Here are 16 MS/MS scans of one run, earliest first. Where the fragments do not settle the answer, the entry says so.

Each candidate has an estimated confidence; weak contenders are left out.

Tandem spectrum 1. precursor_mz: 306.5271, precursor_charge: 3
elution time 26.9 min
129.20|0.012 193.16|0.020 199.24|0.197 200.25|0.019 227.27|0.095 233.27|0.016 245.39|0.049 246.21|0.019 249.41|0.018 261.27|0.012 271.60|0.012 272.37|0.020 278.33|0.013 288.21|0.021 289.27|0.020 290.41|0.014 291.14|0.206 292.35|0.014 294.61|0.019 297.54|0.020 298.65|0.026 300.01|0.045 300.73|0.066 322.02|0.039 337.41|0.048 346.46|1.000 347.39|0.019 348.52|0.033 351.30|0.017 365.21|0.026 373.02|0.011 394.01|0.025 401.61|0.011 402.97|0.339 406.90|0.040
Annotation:
* 245.39 = y4++
* 346.46 = y6++ +SD
* 402.97 = y7++ +I
* 227.27 = b2+ +LI
* 199.24 = a2+
Interpretation: LISDTIKK 35%

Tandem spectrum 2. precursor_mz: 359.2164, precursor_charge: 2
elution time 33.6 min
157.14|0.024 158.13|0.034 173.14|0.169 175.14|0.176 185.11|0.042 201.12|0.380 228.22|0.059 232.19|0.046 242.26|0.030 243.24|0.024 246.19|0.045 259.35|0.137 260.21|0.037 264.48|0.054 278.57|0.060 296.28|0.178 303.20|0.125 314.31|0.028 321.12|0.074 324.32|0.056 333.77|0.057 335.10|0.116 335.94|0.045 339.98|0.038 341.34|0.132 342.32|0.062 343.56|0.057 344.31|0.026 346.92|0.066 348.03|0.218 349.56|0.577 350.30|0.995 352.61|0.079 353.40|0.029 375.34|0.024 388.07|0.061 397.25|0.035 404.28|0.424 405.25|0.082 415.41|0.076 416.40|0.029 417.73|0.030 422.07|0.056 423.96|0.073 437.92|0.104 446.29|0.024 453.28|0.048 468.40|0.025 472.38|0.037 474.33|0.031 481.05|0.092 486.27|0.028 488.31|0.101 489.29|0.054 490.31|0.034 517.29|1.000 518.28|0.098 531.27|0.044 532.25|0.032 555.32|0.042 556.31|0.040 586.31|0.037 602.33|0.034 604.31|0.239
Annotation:
* 175.14 = y1+ +R
* 232.19 = y2+ +G
* 303.20 = y3+ +A
* 404.28 = y4+ +T
* 517.29 = y5+ +L
* 259.35 = y5++
* 604.31 = y6+ +S
* 201.12 = b2+ +IS
* 314.31 = b3+ +L
* 486.27 = b5+ +TA
* 157.14 = y1-H2O+
* 158.13 = y1-NH3+
* 586.31 = y6-H2O+
* 296.28 = b3-H2O+
* 397.25 = b4-H2O+
* 173.14 = a2+
* 350.30 = parent-H2O++
* 405.25 = y4+ M+1
* 518.28 = y5+ M+1
Interpretation: ISLTAGR 90%

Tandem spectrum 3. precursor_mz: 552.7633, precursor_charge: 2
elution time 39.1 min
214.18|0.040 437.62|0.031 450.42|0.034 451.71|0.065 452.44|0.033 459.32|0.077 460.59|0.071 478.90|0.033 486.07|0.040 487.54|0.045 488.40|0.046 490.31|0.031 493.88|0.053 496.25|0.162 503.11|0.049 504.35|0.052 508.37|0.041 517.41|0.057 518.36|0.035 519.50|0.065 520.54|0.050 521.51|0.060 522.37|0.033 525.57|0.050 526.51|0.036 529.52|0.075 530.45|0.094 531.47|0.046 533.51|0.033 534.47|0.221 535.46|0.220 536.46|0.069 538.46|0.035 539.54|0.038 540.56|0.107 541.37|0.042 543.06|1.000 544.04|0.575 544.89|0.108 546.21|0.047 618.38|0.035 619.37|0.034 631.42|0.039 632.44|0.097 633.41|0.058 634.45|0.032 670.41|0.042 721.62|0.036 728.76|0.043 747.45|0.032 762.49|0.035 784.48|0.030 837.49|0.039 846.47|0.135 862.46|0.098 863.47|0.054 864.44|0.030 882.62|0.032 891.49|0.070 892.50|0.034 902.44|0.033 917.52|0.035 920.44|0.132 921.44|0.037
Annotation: none
Interpretation: no confident match

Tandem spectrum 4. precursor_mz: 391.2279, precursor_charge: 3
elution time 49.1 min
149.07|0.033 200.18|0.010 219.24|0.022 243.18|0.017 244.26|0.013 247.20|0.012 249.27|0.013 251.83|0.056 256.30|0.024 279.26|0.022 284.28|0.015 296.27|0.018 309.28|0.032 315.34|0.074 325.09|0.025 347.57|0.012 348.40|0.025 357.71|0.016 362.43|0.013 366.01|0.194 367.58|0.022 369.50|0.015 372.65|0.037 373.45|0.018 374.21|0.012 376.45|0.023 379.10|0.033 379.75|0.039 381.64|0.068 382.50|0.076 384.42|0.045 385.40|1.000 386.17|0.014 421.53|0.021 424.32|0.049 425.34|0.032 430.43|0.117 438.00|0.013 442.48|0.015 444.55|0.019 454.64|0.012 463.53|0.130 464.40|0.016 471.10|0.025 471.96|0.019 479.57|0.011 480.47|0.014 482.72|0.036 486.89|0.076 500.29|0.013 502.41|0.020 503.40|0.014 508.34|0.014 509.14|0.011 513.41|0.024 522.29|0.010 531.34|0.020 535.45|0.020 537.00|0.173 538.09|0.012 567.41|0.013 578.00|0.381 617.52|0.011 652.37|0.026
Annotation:
* 309.28 = y5++
* 366.01 = y6++ +I
* 430.43 = y7++ +E
* 486.89 = y8++ +L
* 652.37 = b6-H2O+
* 385.40 = parent-H2O+++
Interpretation: QALEIDINKK 90%

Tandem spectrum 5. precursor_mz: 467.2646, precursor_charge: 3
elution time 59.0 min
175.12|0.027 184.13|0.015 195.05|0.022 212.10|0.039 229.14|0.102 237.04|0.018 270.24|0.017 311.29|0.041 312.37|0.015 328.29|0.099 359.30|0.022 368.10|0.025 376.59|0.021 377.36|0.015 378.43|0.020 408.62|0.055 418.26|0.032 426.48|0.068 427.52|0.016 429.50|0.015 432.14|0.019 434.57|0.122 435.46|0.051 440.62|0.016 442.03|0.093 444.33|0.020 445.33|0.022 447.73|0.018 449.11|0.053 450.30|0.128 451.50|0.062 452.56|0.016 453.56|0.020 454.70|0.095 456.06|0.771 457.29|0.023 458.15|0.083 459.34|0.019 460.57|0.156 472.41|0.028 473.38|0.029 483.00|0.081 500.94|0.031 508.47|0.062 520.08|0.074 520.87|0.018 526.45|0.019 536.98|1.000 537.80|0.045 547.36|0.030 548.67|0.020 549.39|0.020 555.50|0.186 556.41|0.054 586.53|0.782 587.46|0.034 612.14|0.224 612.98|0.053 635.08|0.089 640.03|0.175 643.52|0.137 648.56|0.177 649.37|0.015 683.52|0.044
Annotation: none
Interpretation: unassigned

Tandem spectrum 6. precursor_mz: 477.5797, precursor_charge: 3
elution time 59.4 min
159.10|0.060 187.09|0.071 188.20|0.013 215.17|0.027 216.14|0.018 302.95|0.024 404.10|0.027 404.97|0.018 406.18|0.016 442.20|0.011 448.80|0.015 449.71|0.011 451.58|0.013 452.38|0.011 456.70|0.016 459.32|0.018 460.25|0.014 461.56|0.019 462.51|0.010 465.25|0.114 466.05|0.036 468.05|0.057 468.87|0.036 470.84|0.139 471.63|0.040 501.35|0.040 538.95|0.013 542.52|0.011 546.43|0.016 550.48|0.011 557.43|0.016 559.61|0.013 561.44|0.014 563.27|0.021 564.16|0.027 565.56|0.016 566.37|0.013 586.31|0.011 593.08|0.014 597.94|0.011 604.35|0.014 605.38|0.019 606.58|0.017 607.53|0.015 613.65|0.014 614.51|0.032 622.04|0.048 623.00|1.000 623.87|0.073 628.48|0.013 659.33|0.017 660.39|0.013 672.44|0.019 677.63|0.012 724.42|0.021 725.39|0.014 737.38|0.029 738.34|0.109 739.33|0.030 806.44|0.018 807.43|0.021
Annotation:
* 623.00 = y10++
* 187.09 = b2+ +SV
* 465.25 = b8++
* 159.10 = a2+
Interpretation: SVNEHFSEQLIK 60%

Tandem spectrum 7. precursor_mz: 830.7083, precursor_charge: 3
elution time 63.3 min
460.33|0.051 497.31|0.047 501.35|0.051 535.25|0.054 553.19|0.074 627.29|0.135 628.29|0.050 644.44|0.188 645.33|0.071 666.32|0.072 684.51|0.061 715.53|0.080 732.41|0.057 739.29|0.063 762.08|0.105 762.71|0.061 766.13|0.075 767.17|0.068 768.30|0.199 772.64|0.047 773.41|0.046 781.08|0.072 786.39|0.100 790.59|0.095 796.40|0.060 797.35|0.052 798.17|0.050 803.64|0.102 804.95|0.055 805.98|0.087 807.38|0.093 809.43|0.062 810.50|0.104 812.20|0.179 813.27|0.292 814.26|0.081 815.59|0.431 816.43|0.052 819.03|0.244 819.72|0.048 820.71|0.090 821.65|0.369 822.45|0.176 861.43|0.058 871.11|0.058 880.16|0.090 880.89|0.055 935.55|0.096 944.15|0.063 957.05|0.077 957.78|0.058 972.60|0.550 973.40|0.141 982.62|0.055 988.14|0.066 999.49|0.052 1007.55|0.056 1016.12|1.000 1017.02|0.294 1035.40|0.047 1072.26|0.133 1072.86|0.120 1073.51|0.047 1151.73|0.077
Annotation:
* 815.59 = y14++
* 880.16 = y15++ +E
* 944.15 = y16++ +Q
* 972.60 = y17++ +G
* 1016.12 = y18++ +S
* 1072.86 = y19++ +L
* 1151.73 = y21++ +SA
* 768.30 = y21+++
* 460.33 = b5+
* 732.41 = b8+ +SGQ
* 861.43 = b9+ +E
Interpretation: STSALSGQEPGEYNYSYEGSVHK 90%
Organism: Magallana gigas

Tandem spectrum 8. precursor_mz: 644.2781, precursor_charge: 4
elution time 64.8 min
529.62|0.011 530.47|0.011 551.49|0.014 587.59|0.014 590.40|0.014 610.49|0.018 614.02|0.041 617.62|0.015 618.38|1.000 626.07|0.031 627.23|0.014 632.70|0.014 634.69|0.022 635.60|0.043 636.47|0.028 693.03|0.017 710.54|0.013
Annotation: none
Interpretation: unknown

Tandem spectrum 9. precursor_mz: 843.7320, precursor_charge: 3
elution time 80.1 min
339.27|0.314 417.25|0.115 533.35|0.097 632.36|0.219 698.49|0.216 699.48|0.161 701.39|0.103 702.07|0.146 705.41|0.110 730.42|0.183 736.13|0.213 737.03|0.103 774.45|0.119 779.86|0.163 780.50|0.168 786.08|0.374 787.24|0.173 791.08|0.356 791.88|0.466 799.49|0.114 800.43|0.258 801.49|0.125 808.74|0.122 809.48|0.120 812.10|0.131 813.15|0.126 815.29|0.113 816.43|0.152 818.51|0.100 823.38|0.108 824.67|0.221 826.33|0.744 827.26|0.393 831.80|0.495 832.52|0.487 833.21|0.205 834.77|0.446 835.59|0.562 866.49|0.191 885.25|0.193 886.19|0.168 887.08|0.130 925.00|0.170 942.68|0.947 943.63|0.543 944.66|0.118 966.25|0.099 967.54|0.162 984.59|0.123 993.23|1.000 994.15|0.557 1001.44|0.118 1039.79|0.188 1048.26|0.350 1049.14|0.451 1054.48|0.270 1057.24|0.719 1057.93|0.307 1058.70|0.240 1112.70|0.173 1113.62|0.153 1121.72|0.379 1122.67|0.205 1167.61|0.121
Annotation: none
Interpretation: no reliable match

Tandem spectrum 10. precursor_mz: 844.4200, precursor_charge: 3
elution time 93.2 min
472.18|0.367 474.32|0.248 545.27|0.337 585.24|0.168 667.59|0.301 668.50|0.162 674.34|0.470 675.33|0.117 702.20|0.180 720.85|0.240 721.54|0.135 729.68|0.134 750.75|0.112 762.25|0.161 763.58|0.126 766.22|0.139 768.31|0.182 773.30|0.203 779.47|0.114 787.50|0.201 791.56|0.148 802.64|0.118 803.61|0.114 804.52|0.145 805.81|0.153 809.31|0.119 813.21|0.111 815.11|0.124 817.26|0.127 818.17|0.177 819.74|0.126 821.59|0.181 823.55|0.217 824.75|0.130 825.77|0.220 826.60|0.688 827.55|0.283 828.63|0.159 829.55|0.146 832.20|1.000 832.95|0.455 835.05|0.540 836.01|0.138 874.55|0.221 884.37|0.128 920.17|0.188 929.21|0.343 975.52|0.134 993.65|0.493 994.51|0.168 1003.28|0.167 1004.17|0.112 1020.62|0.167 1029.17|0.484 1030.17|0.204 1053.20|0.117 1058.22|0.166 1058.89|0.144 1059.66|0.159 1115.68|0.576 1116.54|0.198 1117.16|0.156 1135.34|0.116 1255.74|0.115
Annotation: none
Interpretation: no reliable match

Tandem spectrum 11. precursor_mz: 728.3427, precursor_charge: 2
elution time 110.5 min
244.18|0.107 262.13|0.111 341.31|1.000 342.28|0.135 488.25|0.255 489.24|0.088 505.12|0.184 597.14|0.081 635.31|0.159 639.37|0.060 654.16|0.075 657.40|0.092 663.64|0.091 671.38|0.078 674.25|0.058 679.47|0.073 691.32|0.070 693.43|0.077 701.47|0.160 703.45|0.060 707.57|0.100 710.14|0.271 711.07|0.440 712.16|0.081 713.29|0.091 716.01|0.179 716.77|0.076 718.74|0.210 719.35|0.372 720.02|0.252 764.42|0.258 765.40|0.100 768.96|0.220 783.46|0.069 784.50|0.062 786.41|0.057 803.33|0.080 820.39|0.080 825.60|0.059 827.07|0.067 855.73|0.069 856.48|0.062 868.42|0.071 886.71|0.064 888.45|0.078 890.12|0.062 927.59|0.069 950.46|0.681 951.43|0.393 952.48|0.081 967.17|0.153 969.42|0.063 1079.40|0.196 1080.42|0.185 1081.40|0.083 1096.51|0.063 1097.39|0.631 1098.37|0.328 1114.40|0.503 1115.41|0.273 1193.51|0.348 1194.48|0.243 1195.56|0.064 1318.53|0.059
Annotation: none
Interpretation: none found

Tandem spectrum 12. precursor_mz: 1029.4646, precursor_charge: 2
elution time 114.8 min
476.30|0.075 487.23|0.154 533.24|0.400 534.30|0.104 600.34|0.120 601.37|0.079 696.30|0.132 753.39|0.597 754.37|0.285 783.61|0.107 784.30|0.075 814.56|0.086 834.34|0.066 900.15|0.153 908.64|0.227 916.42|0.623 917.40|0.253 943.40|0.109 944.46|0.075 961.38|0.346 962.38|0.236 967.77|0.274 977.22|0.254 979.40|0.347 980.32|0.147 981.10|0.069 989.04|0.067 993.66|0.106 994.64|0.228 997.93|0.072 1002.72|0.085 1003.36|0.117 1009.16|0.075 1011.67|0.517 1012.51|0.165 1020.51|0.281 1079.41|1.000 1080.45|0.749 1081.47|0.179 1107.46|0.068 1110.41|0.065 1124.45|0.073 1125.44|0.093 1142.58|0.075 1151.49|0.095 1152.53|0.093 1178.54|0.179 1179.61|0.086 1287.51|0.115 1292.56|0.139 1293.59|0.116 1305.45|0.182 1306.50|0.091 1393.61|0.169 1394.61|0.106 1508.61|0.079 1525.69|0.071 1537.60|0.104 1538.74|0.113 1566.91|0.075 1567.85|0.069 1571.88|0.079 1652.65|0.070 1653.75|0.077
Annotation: none
Interpretation: no confident match

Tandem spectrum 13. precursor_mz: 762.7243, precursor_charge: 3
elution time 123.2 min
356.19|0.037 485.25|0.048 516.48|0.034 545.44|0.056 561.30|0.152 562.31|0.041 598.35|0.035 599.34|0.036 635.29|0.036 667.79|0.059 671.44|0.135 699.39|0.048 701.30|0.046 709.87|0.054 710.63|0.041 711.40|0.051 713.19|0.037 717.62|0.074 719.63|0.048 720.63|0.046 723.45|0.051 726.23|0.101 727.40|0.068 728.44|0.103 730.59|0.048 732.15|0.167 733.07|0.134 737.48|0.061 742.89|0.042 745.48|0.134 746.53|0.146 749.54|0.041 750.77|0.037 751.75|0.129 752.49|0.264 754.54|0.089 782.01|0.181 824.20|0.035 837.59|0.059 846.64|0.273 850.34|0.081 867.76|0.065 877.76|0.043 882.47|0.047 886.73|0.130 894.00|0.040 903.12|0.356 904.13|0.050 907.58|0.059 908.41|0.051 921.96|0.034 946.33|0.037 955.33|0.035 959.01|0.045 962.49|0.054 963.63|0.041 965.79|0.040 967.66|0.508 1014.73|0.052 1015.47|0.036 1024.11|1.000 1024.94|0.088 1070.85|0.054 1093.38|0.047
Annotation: none
Interpretation: unassigned

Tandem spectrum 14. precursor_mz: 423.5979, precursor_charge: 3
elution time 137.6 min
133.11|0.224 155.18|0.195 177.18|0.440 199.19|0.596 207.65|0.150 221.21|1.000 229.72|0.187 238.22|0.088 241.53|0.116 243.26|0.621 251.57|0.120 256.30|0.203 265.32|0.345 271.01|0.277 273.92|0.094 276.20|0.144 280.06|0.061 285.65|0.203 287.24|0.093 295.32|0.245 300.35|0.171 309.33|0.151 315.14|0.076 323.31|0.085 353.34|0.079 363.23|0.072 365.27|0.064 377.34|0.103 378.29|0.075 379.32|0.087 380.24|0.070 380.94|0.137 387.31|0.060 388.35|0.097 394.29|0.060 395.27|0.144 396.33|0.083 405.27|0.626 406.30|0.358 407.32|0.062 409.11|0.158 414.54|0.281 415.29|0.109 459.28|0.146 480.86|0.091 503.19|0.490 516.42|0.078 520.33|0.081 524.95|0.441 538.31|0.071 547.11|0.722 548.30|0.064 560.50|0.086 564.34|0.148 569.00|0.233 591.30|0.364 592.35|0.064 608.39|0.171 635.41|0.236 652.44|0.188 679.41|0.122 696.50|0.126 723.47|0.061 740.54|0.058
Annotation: none
Interpretation: unidentified

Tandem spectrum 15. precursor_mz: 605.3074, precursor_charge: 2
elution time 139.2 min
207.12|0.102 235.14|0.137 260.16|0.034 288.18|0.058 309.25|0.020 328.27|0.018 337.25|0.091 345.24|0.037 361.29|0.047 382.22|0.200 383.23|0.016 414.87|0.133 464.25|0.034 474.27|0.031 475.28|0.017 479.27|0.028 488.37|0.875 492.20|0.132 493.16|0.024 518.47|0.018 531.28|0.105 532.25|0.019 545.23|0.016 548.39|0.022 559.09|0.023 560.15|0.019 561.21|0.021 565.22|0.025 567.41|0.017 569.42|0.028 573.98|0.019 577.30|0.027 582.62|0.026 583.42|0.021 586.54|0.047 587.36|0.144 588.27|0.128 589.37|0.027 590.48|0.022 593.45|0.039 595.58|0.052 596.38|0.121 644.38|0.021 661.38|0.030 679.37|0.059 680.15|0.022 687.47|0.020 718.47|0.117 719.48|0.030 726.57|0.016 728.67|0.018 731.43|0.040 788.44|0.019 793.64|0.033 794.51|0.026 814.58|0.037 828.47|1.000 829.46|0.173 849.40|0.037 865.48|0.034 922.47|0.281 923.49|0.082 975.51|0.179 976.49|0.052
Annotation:
* 361.29 = y3+ +EGR
* 492.20 = y4+ +M
* 975.51 = y8+
* 488.37 = y8++
* 235.14 = b2+ +M(ox)S
* 718.47 = b6+
* 849.40 = b7+ +M
* 345.24 = b3-H2O+
* 207.12 = a2+
* 587.36 = b5-H2O+ or y5-H2O+
* 596.38 = parent-H2O++
* 493.16 = y4+ M+1
* 976.49 = y8+ M+1
Interpretation: M(ox)SKKNIMEGR 65%

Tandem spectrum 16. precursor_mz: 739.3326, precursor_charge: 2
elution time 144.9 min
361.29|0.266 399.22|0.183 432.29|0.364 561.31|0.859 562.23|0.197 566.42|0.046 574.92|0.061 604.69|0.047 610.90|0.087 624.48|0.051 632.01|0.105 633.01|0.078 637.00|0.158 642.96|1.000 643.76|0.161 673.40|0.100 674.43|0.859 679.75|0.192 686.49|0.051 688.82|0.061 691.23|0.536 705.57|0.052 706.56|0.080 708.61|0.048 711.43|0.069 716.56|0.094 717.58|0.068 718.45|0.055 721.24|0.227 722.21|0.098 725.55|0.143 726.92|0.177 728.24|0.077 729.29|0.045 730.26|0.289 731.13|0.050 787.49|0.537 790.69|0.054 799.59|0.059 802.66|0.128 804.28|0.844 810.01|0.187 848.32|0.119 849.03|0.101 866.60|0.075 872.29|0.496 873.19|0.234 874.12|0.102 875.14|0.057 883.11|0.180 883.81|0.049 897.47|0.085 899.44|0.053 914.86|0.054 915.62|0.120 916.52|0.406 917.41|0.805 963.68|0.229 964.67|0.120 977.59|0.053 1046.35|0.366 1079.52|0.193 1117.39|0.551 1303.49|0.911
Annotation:
* 432.29 = y3+ +KER
* 561.31 = y4+ +E
* 604.69 = y10++
* 688.82 = y12++ +AP
* 673.40 = b7+
* 917.41 = b9+ +ED
* 1046.35 = b10+ +E
* 1303.49 = b12+ +KE
* 899.44 = b9-H2O+
* 730.26 = parent-H2O++
* 562.23 = y4+ M+1
Interpretation: TAPNAMSEDEKER 40%

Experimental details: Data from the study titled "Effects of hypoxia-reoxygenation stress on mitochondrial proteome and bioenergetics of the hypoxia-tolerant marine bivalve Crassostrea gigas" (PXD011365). In terms of species, the sample is from Magallana gigas. Sample details: material: gill mitochondria; extract: phosphoprotein-enriched mitochondrial proteins. Digestion of the proteins employed trypsin. These are CID spectra. MS2 resolution: low (0.5 m/z tolerance).